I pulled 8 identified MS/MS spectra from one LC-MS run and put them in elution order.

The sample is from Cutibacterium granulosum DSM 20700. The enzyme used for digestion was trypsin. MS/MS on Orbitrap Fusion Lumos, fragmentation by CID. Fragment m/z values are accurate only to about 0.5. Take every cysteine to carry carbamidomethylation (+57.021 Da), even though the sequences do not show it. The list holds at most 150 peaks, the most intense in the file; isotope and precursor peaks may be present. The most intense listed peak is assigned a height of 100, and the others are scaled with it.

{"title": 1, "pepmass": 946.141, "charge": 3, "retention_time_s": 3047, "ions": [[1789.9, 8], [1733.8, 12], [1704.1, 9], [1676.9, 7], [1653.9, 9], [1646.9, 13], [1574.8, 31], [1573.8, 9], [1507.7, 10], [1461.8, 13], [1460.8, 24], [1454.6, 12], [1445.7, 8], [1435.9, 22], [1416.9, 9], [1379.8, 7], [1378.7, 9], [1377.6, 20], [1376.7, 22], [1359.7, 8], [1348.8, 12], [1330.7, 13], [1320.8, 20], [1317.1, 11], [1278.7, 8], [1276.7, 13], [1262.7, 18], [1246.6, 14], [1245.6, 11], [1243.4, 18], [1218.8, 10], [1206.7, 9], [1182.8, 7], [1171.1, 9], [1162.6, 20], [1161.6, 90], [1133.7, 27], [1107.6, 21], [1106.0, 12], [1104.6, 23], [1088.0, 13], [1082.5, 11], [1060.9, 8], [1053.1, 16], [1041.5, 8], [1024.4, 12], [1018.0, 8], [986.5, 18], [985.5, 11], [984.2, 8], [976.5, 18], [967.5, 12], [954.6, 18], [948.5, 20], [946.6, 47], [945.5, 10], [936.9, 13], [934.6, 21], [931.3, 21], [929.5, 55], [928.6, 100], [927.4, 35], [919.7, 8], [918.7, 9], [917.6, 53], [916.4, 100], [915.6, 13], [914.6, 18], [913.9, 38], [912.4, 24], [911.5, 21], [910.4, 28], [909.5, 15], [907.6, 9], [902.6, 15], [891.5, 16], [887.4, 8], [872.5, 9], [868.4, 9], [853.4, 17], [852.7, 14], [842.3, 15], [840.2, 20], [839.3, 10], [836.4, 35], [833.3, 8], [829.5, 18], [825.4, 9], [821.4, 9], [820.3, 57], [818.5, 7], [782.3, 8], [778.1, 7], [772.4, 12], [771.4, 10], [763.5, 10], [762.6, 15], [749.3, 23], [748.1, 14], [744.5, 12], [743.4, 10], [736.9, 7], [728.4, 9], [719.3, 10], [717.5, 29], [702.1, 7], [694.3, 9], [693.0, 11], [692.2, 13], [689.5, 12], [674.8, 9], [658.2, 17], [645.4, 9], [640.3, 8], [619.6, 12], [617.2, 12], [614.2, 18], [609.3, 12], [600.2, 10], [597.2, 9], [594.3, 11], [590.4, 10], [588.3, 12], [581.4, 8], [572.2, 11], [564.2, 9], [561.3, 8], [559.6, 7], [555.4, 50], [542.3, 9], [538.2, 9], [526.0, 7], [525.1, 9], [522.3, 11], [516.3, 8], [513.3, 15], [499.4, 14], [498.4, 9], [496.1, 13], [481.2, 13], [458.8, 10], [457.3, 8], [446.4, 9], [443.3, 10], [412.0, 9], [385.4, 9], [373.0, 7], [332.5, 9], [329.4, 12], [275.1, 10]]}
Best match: RGYQLVTVSELTLNTGGVQAGHGYCR
Reliability: 99%
Peaks accounted for: y3 498.4; y4 555.4; a5 590.4; b6 717.5; y6 749.3; y22+++ 778.1; b7 818.5; y7 820.3; y7 isotope 821.4; y16++ 852.7; y8 948.5; y10 1104.6; b10 1133.7; y11 1161.6; y11 isotope 1162.6; y12-NH3 1245.6; b11 1246.6; y12 1262.7; y13 1376.7; y13 isotope 1377.6; b13 1460.8; b13 isotope 1461.8; b14 1574.8; b17 1789.9

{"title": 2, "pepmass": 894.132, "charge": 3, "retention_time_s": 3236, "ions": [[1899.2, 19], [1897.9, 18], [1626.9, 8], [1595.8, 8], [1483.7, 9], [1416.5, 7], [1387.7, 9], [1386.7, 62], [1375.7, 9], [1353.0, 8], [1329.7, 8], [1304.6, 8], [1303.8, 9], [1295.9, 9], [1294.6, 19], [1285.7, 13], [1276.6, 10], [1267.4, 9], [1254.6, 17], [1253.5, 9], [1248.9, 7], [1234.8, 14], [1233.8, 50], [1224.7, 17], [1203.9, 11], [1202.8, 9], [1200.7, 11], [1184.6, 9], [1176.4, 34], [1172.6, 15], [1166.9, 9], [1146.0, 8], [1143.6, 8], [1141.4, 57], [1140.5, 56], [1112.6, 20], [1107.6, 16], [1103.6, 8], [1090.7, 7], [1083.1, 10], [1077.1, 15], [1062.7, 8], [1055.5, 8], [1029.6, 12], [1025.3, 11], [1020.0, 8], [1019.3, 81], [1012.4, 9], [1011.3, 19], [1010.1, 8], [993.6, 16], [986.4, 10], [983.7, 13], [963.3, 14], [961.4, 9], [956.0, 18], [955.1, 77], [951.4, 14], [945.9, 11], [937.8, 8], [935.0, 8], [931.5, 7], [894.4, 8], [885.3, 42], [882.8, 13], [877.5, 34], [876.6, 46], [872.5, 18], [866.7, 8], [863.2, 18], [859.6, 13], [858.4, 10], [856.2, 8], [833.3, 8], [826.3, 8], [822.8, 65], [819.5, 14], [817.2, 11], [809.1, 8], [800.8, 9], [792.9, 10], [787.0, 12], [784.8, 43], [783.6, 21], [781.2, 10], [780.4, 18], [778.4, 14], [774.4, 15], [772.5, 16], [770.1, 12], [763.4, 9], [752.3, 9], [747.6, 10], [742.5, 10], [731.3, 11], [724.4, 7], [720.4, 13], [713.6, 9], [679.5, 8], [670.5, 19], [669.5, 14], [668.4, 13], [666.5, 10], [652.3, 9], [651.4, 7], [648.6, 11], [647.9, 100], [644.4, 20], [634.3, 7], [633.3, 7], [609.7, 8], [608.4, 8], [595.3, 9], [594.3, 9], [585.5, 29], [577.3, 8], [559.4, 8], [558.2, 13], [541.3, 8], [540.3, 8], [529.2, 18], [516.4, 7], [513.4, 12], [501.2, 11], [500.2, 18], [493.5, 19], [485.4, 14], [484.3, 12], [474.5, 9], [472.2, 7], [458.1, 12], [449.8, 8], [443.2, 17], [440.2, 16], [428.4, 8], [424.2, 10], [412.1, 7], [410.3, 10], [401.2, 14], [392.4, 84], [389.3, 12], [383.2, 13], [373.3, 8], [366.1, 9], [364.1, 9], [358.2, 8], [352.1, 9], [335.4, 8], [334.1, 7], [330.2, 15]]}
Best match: TLDAGADKPLAFADLGPEDNPALGRR
Reliability: 99%
Peaks accounted for: b3 330.2; y6++ 335.4; y7++ 392.4; b4 401.2; b5-H2O 440.2; b5 458.1; b6 529.2; b7 644.4; y12++ 647.9; y6-H2O 651.4; y6 669.5; b8 772.5; y7 783.6; y23+++ 784.8; y24+++ 822.8; y18++ 955.1; y19++ 1019.3; b22++ 1090.7; y22++ 1140.5; y23++ 1176.4; b12 1200.7; y24++ 1233.8; y12 1294.6; b14 1386.7; b14 isotope 1387.7; b19 1897.9

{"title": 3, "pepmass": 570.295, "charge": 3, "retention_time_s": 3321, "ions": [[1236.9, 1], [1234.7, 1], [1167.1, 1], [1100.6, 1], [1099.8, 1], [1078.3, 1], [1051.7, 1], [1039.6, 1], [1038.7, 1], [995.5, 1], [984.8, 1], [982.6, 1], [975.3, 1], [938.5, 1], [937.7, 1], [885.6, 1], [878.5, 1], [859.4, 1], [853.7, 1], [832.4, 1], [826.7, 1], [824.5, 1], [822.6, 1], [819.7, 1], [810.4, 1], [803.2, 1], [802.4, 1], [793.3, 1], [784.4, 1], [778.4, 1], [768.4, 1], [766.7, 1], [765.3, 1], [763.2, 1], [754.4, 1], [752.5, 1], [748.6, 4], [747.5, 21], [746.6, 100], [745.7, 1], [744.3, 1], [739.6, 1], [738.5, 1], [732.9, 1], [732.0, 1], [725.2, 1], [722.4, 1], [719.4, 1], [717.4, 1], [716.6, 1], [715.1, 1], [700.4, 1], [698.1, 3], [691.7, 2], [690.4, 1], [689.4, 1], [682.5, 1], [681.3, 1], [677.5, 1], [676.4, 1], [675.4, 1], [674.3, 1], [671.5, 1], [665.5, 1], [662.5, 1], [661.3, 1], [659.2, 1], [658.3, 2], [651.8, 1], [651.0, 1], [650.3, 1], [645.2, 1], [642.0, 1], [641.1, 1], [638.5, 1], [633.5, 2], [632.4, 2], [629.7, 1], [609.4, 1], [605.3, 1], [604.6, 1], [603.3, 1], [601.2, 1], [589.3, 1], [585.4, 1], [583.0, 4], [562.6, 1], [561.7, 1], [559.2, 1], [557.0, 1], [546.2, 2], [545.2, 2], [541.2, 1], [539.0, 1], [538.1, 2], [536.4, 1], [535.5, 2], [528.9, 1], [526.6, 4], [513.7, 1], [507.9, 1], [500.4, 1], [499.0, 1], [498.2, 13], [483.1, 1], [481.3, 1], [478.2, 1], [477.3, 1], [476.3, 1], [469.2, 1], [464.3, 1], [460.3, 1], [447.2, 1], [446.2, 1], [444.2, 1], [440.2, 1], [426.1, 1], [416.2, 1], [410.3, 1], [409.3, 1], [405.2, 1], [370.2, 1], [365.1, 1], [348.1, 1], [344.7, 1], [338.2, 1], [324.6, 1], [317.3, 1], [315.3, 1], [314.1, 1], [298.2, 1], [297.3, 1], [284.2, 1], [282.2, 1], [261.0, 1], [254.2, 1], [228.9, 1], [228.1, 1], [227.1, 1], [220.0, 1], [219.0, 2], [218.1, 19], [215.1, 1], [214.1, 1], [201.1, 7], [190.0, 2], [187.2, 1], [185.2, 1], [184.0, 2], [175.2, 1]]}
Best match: GCPMVLGGPLGHIMAAK
Reliability: 90%
Peaks accounted for: y2 218.1; y15+++ or y10++ 498.2; y11++ 526.6; y12++ 583.0; y13++ 632.4; y14++ 698.1; y15++ or b15++ 746.6

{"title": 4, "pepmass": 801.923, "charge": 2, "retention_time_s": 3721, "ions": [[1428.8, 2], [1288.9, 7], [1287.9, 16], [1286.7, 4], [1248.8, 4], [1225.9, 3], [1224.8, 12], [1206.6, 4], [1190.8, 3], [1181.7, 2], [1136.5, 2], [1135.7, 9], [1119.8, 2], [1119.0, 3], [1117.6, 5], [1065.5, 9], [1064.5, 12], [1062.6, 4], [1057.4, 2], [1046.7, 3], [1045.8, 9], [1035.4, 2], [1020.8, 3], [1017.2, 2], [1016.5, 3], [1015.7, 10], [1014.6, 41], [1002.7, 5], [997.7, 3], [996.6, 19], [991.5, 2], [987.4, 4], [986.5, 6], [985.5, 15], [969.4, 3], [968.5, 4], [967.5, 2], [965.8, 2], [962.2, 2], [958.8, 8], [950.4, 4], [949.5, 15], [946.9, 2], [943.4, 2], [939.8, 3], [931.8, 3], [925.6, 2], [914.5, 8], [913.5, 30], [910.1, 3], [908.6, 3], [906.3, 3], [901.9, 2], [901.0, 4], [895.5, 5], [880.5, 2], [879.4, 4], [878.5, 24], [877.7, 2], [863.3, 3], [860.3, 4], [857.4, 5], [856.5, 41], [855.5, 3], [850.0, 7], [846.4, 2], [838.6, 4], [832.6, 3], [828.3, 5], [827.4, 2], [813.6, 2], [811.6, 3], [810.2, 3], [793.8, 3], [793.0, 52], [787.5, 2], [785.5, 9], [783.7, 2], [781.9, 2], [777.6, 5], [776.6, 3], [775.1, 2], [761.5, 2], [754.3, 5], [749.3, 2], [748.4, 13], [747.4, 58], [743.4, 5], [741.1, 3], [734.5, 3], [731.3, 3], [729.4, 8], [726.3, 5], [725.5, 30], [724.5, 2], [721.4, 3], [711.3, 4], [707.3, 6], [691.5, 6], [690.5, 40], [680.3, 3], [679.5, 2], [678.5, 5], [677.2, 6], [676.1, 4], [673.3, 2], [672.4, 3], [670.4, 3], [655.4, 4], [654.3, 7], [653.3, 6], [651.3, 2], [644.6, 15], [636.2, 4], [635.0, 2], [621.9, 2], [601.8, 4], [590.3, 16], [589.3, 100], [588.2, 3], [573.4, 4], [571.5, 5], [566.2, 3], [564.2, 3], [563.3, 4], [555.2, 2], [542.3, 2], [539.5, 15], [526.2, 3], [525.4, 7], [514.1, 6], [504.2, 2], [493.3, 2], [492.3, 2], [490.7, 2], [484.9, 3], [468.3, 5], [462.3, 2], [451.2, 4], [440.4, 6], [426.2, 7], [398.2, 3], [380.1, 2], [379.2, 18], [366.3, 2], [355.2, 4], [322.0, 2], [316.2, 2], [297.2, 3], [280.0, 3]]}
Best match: VLAALADAMGTPLGM[Oxidation]R
Reliability: 99%
Peaks accounted for: b4 355.2; y3 379.2; y3 isotope 380.1; a5 440.4; b5 468.3; y4 492.3; b6 539.5; y5 589.3; y5 isotope 590.3; y6-H2O 672.4; y6 690.5; y6 isotope 691.5; b8 725.5; b8 isotope 726.3; y7-H2O 729.4; y7 747.4; y7 isotope 748.4; p-H2O++ 793.0; b9-H2O 838.6; b9 856.5; b9 isotope 857.4; y8 878.5; y8 isotope 879.4; b10-H2O 895.5; b10 913.5; b10 isotope 914.5; y9 949.5; y9 isotope 950.4; b11-H2O 996.6; b11-H2O isotope 997.7; b11 1014.6; b11 isotope 1015.7; y10 1064.5; y10 isotope 1065.5; y11 1135.7; y11 isotope 1136.5; b13 1224.8; b13 isotope 1225.9; b15 1428.8

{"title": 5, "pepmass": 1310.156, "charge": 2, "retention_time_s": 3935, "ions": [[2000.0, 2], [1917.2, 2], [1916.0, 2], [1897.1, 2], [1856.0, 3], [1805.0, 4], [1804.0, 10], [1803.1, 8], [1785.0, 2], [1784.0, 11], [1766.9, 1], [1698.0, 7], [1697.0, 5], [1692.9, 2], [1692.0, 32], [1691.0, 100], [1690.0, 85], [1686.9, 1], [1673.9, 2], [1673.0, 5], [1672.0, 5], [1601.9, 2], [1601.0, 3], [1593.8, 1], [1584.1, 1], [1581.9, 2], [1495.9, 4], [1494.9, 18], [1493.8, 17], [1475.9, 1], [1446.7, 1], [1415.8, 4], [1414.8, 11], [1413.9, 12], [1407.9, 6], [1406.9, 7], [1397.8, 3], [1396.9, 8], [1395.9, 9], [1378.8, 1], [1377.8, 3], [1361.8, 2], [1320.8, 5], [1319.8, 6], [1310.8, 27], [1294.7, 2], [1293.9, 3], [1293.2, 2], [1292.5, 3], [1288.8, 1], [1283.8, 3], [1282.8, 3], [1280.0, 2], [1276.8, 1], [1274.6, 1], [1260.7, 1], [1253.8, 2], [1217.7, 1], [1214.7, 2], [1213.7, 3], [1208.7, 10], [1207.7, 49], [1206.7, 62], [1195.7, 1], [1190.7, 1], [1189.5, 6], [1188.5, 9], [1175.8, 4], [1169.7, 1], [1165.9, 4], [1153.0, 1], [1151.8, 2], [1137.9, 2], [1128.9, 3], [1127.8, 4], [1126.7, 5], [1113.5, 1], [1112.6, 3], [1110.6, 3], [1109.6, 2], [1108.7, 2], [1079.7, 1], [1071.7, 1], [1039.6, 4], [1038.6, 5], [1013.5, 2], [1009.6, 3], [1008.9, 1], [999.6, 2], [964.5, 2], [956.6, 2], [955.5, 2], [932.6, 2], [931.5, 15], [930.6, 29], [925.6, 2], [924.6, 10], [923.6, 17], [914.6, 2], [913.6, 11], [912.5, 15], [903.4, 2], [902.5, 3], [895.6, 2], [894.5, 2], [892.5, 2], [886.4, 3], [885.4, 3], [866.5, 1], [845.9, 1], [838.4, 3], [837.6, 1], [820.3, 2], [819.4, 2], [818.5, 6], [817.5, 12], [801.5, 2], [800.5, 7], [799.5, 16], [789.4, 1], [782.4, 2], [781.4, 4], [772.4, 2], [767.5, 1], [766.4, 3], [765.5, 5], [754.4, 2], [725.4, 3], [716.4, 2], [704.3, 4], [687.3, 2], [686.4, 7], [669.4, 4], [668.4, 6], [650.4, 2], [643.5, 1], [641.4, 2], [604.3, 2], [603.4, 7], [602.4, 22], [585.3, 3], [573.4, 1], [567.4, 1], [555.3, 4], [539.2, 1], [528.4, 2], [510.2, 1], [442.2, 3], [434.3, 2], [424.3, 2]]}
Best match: MITGEGDLLPVSSLPADGTYPAGTTR
Reliability: 99%
Peaks accounted for: y4 434.3; y6 602.4; y6 isotope 603.4; b7-H2O 686.4; b7 704.3; y7 765.5; b8-H2O 799.5; b8 817.5; b8 isotope 818.5; b9-H2O 912.5; b9-H2O isotope 913.6; y9 923.6; y9 isotope 924.6; b9 930.6; b9 isotope 931.5; a10 999.6; b10-H2O 1009.6; y10 1038.6; y10 isotope 1039.6; b11 1126.7; b11 isotope 1127.8; y24++ 1188.5; y12 1206.7; y12 isotope 1207.7; b12 1213.7; b12 isotope 1214.7; b13-H2O 1282.8; b13-H2O isotope 1283.8; y13 1319.8; y13 isotope 1320.8; b14-H2O 1395.9; b14-H2O isotope 1396.9; y14 1406.9; y14 isotope 1407.9; b14 1413.9; b14 isotope 1414.8; y15 1493.8; y15 isotope 1494.9; y17-H2O 1672.0; y17 1690.0; y17 isotope 1691.0; b17 1697.0; y18 1803.1; y18 isotope 1804.0

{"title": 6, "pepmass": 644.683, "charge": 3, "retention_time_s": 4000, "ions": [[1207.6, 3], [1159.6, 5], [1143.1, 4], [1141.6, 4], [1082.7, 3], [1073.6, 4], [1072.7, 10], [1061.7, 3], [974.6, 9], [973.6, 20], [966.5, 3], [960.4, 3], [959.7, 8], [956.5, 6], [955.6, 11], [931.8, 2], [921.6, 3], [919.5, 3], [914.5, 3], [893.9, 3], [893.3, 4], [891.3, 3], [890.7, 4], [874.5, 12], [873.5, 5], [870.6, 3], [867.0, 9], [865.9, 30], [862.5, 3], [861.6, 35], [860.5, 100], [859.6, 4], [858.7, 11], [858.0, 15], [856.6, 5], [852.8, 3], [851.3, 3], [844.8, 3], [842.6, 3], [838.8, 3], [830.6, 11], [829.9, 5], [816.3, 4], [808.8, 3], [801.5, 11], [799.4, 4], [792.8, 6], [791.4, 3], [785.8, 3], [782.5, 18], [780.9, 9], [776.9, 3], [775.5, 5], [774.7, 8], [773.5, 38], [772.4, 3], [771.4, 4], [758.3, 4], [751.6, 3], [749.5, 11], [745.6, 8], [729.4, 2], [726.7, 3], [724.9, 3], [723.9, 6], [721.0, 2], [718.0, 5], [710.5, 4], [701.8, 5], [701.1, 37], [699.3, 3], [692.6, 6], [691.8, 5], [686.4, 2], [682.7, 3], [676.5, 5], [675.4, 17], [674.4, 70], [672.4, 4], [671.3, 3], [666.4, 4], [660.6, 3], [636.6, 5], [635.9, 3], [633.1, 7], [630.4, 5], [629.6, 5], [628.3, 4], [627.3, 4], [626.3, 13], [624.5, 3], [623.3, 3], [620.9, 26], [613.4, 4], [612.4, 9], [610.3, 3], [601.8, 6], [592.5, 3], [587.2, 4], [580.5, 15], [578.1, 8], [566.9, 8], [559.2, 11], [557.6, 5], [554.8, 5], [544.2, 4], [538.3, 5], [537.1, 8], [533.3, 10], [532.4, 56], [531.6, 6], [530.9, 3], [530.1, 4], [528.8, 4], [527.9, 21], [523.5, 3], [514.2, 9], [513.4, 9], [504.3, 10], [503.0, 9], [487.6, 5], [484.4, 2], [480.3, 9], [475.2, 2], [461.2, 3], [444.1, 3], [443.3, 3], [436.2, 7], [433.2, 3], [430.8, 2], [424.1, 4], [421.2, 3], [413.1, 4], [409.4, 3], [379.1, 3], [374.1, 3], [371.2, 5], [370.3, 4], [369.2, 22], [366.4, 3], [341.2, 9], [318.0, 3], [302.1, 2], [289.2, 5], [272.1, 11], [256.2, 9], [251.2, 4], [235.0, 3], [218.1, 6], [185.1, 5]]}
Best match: LAALYPEGGTVSVDDLIAK
Reliability: 99%
Peaks accounted for: y2 218.1; b3 256.2; b4 369.2; b4 isotope 370.3; y9++ 480.3; b11-H2O++ 527.9; b5 532.4; b5 isotope 533.3; y5 or y11++ 559.2; b12++ 580.5; b13-H2O++ 620.9; y6 674.4; y6 isotope 675.4; y14++ 701.1; y7 773.5; y7 isotope 774.7; y15++ 782.5; b16++ 801.5; b17++ 858.0; y8 860.5; y8 isotope 861.6; y17++ 874.5; y9 959.7; b10 973.6; b10 isotope 974.6; b11 1072.7; b11 isotope 1073.6; b12 1159.6

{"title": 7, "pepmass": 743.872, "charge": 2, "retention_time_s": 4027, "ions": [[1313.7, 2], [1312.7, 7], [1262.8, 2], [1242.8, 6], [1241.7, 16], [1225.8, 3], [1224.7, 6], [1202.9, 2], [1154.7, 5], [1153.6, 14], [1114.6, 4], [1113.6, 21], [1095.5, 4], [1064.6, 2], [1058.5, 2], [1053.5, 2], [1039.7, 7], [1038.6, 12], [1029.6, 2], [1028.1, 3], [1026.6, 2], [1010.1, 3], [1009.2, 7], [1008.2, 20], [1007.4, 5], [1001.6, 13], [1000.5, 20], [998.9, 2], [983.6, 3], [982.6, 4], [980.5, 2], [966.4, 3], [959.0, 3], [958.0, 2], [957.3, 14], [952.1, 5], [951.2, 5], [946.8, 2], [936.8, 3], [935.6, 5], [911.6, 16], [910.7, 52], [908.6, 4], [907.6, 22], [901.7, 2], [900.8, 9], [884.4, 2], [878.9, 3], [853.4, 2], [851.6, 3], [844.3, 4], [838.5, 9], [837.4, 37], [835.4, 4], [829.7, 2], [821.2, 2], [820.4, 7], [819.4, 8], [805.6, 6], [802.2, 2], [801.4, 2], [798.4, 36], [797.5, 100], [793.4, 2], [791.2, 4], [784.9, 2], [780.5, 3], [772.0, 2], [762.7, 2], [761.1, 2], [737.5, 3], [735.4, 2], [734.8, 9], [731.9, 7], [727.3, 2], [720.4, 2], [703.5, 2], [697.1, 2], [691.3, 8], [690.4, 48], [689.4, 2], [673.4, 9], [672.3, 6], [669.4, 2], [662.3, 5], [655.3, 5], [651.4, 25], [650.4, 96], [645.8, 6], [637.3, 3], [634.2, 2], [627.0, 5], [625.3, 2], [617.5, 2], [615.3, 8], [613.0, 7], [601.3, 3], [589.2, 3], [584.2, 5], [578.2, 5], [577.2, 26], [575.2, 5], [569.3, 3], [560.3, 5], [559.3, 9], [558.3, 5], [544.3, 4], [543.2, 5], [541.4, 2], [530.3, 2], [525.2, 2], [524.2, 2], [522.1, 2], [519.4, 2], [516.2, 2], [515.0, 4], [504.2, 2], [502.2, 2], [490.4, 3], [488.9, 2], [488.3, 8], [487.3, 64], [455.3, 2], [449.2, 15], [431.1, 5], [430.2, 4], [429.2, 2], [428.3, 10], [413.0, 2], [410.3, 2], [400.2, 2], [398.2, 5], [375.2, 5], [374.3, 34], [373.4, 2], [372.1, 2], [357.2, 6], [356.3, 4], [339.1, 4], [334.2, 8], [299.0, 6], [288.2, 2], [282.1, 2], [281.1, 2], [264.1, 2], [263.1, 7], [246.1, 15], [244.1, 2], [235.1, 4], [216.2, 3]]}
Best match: FDADQLFYLQAR
Reliability: 99%
Peaks accounted for: a2 235.1; y2 246.1; b2 263.1; b3 334.2; y3-H2O 356.3; y3 374.3; y3 isotope 375.2; b4-H2O 431.1; b4 449.2; y4 487.3; y4 isotope 488.3; b5-H2O 559.3; b5 577.2; b5 isotope 578.2; y5 650.4; y5 isotope 651.4; b6-H2O 672.3; b6-NH3 673.4; b6 690.4; b6 isotope 691.3; p-H2O++ 734.8; y6 797.5; y6 isotope 798.4; b7-H2O 819.4; b7 837.4; b7 isotope 838.5; y7 910.7; y7 isotope 911.6; b8 1000.5; b8 isotope 1001.6; y8 1038.6; y8 isotope 1039.7; b9-H2O 1095.5; b9 1113.6; b9 isotope 1114.6; y9 1153.6; y9 isotope 1154.7; b10 1241.7; b10 isotope 1242.8; b11 1312.7; b11 isotope 1313.7

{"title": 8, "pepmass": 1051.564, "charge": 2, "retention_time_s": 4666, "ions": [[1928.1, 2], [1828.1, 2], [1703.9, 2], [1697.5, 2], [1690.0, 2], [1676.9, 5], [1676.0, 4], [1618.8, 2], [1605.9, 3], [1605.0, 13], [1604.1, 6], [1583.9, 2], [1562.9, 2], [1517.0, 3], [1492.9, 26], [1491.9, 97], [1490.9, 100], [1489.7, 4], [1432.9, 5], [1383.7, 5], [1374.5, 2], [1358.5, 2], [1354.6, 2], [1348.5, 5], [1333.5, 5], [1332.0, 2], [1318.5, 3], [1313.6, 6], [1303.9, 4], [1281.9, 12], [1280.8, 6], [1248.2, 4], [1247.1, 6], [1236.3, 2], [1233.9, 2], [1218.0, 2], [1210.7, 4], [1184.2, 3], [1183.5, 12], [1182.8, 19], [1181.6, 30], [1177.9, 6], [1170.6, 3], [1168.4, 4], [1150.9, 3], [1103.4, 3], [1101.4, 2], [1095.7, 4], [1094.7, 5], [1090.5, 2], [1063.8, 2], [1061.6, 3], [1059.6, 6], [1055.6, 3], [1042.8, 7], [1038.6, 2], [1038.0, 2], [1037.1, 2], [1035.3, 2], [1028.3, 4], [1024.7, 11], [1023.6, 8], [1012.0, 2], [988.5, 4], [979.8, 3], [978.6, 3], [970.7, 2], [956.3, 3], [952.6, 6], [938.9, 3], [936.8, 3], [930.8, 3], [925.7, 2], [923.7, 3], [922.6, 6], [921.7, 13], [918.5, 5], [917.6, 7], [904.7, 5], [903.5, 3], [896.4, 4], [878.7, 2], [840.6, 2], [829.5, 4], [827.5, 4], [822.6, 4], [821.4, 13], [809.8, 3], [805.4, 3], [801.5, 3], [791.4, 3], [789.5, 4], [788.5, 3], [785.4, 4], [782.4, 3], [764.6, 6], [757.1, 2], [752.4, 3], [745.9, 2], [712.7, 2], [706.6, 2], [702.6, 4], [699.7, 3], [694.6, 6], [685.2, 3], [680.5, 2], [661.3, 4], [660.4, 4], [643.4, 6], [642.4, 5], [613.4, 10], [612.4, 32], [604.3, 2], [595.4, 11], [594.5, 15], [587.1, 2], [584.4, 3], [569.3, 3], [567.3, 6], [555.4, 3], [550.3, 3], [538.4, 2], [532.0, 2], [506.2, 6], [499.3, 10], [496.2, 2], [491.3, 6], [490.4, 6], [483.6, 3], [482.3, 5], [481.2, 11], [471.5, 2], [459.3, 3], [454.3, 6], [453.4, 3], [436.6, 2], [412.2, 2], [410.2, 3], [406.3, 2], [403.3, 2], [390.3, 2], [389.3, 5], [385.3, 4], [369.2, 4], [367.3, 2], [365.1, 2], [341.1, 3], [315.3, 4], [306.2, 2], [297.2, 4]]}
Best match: NISLAIPLVSAAMDTVTETR
Reliability: 99%
Peaks accounted for: b3-H2O 297.2; b3 315.3; b5-H2O 481.2; b5 499.3; y4 506.2; a6 584.4; b6-H2O 594.5; b6 612.4; b6 isotope 613.4; y6 706.6; y7 821.4; b9-NH3 904.7; b9 921.7; b9 isotope 922.6; y8 952.6; y9 1023.6; b11-H2O 1061.6; y10 1094.7; y10 isotope 1095.7; y11 1181.6; y12 1280.8; b13 1281.9; y14 1490.9; y14 isotope 1491.9; b19 1928.1